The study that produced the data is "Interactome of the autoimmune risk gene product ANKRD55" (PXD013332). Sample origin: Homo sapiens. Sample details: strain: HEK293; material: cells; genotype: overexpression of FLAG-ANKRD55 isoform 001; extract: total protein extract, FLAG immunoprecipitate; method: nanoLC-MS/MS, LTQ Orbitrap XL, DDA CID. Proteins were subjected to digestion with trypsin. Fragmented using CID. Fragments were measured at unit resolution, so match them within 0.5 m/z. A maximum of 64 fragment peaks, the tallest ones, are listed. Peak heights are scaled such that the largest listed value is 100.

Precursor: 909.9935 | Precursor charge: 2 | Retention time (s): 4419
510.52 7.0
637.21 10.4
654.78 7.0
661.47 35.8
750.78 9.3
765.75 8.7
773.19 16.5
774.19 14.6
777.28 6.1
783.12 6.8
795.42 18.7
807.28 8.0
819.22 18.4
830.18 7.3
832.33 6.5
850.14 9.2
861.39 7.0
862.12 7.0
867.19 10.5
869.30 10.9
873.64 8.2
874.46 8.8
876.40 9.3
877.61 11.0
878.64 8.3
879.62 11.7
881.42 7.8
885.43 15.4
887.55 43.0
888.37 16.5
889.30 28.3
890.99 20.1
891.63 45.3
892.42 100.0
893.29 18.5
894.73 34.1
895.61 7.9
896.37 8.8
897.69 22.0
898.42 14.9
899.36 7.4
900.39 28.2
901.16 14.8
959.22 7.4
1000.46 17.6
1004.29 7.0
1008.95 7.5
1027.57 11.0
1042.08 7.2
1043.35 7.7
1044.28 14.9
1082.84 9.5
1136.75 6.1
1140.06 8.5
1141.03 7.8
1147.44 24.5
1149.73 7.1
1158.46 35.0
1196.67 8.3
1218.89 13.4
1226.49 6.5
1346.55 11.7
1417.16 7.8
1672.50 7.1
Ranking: {"NSSLAGAAFLLLC[Trioxidation]LLHK": 0.65}
Labelled peaks:
661.47,y5
765.75,y14^2
819.22,b9
869.30,y7-H2O
887.55,y7
888.37,y7+i
1000.46,y8
1147.44,y9
1158.46,b12
1346.55,y12
1672.50,b16